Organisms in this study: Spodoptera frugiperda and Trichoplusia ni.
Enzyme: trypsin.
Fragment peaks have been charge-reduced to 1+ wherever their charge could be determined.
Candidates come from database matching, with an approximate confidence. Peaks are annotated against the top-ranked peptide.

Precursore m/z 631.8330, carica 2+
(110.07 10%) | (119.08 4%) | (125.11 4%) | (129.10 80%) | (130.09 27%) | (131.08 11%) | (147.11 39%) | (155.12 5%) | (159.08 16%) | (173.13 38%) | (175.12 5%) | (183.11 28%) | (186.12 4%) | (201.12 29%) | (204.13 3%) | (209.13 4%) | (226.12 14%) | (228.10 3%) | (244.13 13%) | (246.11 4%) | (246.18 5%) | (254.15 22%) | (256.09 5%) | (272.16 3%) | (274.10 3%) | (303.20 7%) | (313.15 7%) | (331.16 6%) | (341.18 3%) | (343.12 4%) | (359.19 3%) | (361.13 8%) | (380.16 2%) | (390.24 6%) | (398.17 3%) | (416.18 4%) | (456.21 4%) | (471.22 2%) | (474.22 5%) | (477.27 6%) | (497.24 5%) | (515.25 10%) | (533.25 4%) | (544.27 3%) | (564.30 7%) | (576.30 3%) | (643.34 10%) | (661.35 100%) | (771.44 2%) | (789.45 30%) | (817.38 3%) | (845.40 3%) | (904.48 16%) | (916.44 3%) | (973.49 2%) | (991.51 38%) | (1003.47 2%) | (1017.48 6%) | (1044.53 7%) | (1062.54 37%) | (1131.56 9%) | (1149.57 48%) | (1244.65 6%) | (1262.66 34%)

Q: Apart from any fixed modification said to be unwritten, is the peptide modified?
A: None.

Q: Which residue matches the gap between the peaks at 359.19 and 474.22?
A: Peak-to-peak difference 115.03; matches aspartate (D), residue mass 115.03.

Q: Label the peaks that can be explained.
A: y1+ (147.11), y2+ (246.18), y3+ (303.20), y4+ (390.24), y5+ (477.27), y6+ (564.30), y7+ (661.35), y8+ (789.45), y9+ (904.48), y10+ (991.51), y11+ (1062.54), y12+ (1149.57), b2+ (201.12), b3+ (272.16), b4+ (359.19), b5+ (474.22), b11+ (1017.48), y1-H2O+ (129.10), y1-NH3+ (130.09), y7-H2O+ (643.34), y8-H2O+ (771.44), y10-H2O+ (973.49), y11-H2O+ (1044.53), y12-H2O+ (1131.56), b2-H2O+ (183.11), b3-H2O+ (254.15), b4-H2O+ (341.18), b5-H2O+ (456.21), a2+ (173.13), parent+ (1262.66), internal SA-CO (131.08), internal SA (159.08), internal SAS-H2O (228.10), internal DK (244.13), internal SAS (246.11), internal ASD-H2O (256.09), internal ASD (274.10), internal SDK-H2O (313.15), internal SDK (331.16), internal SASD (361.13), internal PSSSG (416.18), internal PSSSGV (515.25)

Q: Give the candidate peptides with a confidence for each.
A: LSASDKPSSSGVK, 99%

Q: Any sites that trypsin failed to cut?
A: The peptide contains none.